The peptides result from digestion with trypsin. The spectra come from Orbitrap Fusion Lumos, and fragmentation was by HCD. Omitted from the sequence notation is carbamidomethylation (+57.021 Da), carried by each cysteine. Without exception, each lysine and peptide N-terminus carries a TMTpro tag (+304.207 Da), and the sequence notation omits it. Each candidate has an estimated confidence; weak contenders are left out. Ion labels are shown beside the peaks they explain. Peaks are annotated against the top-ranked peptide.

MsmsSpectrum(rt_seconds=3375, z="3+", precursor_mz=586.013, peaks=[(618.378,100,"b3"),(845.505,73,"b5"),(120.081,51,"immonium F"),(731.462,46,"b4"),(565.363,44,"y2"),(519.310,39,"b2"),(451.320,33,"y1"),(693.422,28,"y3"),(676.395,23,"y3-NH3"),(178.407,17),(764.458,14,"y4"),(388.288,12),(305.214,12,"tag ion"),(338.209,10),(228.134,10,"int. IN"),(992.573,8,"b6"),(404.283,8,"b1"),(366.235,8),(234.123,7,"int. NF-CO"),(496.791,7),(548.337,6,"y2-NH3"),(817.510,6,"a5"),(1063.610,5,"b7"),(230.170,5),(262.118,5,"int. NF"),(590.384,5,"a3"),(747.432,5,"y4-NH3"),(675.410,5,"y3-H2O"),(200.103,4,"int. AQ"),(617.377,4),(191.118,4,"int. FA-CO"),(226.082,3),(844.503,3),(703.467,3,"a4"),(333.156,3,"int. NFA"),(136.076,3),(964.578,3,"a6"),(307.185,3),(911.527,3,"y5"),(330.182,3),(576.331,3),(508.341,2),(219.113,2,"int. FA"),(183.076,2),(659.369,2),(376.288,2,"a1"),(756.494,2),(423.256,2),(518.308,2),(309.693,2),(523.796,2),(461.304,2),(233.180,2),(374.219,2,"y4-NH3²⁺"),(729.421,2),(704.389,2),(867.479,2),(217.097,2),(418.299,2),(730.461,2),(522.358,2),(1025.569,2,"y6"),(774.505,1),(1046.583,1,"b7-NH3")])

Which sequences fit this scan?
VDVINFAQNK (confidence 0.99)

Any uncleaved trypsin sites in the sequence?
No site was missed.